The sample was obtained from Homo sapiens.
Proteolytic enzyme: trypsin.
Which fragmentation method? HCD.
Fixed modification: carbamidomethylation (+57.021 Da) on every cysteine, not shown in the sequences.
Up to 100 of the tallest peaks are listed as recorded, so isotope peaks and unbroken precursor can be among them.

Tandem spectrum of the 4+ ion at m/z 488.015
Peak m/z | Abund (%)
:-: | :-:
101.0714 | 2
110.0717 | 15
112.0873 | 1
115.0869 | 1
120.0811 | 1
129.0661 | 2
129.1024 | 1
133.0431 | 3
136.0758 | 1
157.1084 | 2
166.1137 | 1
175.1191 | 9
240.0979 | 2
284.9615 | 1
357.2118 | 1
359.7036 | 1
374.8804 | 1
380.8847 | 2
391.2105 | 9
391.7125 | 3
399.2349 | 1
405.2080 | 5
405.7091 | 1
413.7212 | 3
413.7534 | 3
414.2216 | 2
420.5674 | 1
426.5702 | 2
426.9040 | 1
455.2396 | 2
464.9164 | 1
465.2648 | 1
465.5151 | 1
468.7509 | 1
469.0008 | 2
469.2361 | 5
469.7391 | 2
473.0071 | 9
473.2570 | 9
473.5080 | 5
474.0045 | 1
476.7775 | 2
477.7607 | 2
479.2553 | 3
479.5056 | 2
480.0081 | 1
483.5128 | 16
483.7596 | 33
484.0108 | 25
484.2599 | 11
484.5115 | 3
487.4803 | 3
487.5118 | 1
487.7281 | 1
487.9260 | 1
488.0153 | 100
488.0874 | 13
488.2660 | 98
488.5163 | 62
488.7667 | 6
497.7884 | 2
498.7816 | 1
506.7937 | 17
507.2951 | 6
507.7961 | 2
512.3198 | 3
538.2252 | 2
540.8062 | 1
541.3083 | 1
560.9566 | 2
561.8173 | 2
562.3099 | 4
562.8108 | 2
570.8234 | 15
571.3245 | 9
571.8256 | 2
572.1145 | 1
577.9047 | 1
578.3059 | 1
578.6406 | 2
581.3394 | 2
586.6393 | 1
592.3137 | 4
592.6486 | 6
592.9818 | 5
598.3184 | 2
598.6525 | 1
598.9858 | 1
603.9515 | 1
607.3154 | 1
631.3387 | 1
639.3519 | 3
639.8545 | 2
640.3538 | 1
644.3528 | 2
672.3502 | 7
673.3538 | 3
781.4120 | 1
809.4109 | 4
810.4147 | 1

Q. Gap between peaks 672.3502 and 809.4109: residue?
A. A difference of 137.0607 is observed; it matches histidine (H), residue mass 137.0589.

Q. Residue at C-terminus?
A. That is arginine (R).

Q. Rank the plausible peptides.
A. LRELCHQWLRPERR (prob. 0.99)

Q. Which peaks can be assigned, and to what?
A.
immonium Q: 101.0714
immonium H: 110.0717
immonium R-NH3: 112.0873
immonium C(cam): 133.0431
y1-H2O: 157.1084
y2 2+: 166.1137
y1: 175.1191
y5 2+: 357.2118
y8 3+: 380.8847
b3: 399.2349
b6 2+: 405.2080
b6 2+ isotope: 405.7091
y6 2+: 413.7534
y9 3+: 426.5702
y9 3+ isotope: 426.9040
b10 3+: 464.9164
b7 2+: 469.2361
b7 2+ isotope: 469.7391
prec-H2O 4+: 483.5128
prec-NH3 4+: 483.7596
prec-NH3 4+ isotope: 484.0108
prec-NH3 4+ 2nd isotope: 484.2599
prec-NH3 4+ 3rd isotope: 484.5115
prec 4+: 488.0153
prec 4+ isotope: 488.2660
prec 4+ 2nd isotope: 488.5163
prec 4+ 3rd isotope: 488.7667
y7-H2O 2+: 497.7884
y7 2+: 506.7937
y7 2+ isotope: 507.2951
y7 2+ 2nd isotope: 507.7961
b4: 512.3198
y8-H2O 2+: 561.8173
y8-NH3 2+: 562.3099
y8-NH3 2+ isotope: 562.8108
y8 2+: 570.8234
y8 2+ isotope: 571.3245
y8 2+ 2nd isotope: 571.8256
b13 3+: 592.3137
b13 3+ isotope: 592.6486
b13 3+ 2nd isotope: 592.9818
y9 2+: 639.3519
y9 2+ isotope: 639.8545
y9 2+ 2nd isotope: 640.3538
a5: 644.3528
b5: 672.3502
b5 isotope: 673.3538
a6: 781.4120
b6: 809.4109
b6 isotope: 810.4147

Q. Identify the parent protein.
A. Zinc finger protein 202 (ZNF202, O95125), residues 67 to 80.